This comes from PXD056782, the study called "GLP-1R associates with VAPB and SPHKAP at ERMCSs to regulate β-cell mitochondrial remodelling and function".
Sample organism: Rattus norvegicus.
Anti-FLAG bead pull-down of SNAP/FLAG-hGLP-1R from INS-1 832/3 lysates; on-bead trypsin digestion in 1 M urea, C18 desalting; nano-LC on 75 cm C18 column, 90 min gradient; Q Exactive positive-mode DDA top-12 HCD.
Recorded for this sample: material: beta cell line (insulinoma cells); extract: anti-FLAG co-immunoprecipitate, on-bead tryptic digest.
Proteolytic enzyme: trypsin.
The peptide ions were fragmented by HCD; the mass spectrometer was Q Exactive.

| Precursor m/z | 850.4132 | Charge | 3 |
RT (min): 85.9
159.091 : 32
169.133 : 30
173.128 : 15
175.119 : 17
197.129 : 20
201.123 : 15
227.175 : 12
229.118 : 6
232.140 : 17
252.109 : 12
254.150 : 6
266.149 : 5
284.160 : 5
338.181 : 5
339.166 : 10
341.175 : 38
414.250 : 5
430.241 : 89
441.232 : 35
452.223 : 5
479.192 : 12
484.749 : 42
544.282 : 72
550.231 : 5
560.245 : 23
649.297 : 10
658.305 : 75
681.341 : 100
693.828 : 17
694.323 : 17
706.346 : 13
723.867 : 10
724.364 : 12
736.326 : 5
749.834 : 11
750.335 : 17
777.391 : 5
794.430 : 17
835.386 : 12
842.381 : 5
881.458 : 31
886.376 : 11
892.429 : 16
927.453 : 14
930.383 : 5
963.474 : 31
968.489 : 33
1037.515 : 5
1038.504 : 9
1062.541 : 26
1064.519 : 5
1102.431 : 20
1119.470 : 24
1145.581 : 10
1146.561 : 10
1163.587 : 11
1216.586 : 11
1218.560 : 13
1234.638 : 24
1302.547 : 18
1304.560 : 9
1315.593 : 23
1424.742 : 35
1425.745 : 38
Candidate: KVWYEWAVTAPVC[Trioxidation]SSIHNPTGR (confidence 90%)
PTMs: trioxidation on C13 | Molecular formula: C114H169N31O34S | Monoisotopic mass: 2548.2169 Da | Error: +0.3 ppm | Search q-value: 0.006 | From protein: Protein arginine N-methyltransferase 5 (Prmt5, A6KGU5) | Location: 610-631
Peak annotations: imm W (159.091); PV-CO internal (169.133); VT-CO internal (173.128); y1 (175.119); PV internal (197.129); VT internal (201.123); y2 (232.140); HN internal (252.109); SIH internal (338.181); y6(2+) (341.175); b3 (414.250); y4 (430.241); y8(2+) (441.232); SIHN internal (452.223); WYE internal (479.192); y9(2+) (484.749); y5 (544.282); YEWA internal (550.231); y10(2+) (560.245); y12-H2O(2+) (649.297); y12(2+) (658.305); y6 (681.341); y13(2+) (693.828); b5 (706.346); y7-NH3 (777.391); y7 (794.430); y8 (881.458); b6 (892.429); b7 (963.474); y9 (968.489); b8 (1062.541); b9-H2O (1145.581); b9-NH3 (1146.561); b9 (1163.587); y11 (1218.560); b10 (1234.638); y12 (1315.593)